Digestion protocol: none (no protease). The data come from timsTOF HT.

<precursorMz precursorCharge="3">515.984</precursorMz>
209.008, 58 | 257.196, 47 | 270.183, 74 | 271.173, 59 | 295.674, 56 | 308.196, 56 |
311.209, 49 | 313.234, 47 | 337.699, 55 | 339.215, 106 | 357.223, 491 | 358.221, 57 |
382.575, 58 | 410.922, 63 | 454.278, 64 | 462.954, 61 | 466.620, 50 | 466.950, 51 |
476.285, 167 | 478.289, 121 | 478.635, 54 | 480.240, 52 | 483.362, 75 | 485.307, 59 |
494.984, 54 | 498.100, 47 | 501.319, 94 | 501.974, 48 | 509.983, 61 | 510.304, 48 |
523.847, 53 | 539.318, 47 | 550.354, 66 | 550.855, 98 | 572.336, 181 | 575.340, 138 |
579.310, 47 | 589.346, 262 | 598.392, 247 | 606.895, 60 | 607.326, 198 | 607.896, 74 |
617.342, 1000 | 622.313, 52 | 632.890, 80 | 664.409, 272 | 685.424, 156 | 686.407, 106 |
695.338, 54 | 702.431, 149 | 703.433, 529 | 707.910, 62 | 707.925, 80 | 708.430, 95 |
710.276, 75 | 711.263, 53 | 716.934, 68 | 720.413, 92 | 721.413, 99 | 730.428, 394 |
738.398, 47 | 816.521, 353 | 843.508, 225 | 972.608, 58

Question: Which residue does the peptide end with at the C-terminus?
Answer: Leucine or isoleucine, i.e. L/I.

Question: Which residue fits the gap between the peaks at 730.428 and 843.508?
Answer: They sit 113.080 apart, and that matches leucine or isoleucine (L/I) (residue mass 113.084).

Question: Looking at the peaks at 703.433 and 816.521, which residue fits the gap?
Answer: The gap amounts to 113.088; the matching residue is leucine or isoleucine (L/I) at residue mass 113.084.

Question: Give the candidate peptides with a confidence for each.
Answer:
1. RVTPYILKKLDSI, probability 99%

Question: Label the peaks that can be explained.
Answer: 617.342 b5; 703.433 y6; 357.223 b3; 730.428 b6; 816.521 y7; 664.409 b11^2; 589.346 a5; 843.508 b7; 685.424 y6-H2O; 702.431 a6; 575.340 y5; 339.215 b3-H2O; 686.407 y6-NH3; 708.430 b12^2 iso1; 707.925 b12^2; 483.362 internal ILKK; 550.354 b9^2; 454.278 b4; 509.983 parent-H2O^3; 606.895 b10^2; 485.307 internal KKLD; 510.304 parent-NH3^3; 257.196 internal KK

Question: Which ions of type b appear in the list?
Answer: b3, b4, b5, b6, b7, b9, b10, b11 and b12.

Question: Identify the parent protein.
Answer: Mitochondrial import receptor subunit TOM5 homolog (Tomm5, B1AXP6), residues 39 to 51.